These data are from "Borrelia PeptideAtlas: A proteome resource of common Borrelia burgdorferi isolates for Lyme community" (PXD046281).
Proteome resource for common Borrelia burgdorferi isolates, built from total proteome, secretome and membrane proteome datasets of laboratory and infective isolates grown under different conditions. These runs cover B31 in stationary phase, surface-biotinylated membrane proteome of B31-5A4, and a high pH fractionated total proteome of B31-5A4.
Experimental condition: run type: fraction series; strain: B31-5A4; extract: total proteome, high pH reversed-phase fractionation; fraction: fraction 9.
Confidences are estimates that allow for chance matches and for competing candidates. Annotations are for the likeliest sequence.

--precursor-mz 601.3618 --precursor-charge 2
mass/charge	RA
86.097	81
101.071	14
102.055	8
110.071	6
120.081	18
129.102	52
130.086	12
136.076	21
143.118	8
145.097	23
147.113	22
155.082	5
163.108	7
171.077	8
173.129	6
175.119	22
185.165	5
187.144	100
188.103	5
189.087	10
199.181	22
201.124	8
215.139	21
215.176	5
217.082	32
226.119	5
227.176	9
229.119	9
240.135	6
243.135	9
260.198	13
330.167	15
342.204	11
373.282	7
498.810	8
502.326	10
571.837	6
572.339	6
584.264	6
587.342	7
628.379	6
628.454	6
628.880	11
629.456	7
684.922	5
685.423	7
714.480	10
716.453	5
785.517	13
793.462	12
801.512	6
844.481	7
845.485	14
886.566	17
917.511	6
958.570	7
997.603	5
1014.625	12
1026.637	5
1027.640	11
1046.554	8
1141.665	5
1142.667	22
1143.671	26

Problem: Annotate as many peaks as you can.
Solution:
y1 147.113
y2 260.198
y3 373.282
y4 502.326
b2 217.082
b3 330.167
y1-H2O 129.102
y1-NH3 130.086
a2 189.087
internal N(deam)IL 342.204
immonium L/I 86.097
immonium E 102.055

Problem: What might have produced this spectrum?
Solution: TN(deam)ILKEELIK 90%

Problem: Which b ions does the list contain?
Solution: b2 and b3.